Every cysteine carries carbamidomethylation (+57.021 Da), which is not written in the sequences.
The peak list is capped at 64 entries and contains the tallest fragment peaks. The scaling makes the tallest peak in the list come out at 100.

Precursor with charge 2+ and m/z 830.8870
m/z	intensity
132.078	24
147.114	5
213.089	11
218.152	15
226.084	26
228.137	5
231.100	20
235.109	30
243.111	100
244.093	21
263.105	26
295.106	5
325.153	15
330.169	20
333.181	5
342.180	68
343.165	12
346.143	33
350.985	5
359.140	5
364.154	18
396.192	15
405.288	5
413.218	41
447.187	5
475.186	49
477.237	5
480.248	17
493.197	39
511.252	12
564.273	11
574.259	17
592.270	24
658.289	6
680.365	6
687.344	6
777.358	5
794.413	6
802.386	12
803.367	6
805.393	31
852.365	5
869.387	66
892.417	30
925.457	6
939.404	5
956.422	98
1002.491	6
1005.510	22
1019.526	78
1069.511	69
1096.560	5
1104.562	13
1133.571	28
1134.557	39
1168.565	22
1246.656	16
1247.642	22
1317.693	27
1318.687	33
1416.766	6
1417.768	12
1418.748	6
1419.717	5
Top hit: DFTEVLSPNM[+15.9949]YNSK (very high, 99%)
Modified residues: oxidation on M10
Elemental formula: C72H109N17O26S
Calculated monoisotopic mass: 1659.7450 Da
Explained intensity: 46%
Bonds covered: 9 of 13
Source protein: Threonine--tRNA ligase 2, cytoplasmic (TARS3, A2RTX5)
Residues: 447-460
Protein's organism: Homo sapiens
Measured neutral mass: 1659.759 Da
Residues the ladder does not order: D1-F2, P8-N9, Y11-S13
Assigned peaks: y8 (956.422); y9 (1069.511); y7 (869.387); b4-H2O (475.186); b4 (493.197); b3-H2O (346.143); y7-CH4SO (805.393); a2 (235.109); y8-CH4SO (892.417); b2 (263.105); b5 (592.270); y9-CH4SO (1005.510); y10 (1168.565); int. TEV (330.169); b3 (364.154); b5-H2O (574.259); y4 (511.252); a5 (564.273); b6-H2O (687.344); y5 (658.289); y7-NH3 (852.365); y1 (147.114); int. FTEV (477.237); int. PNM[+15.9949] (359.140); y8-NH3 (939.404)

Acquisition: Sample from Homo sapiens. The peptides result from digestion with trypsin. Precursors were fragmented using HCD.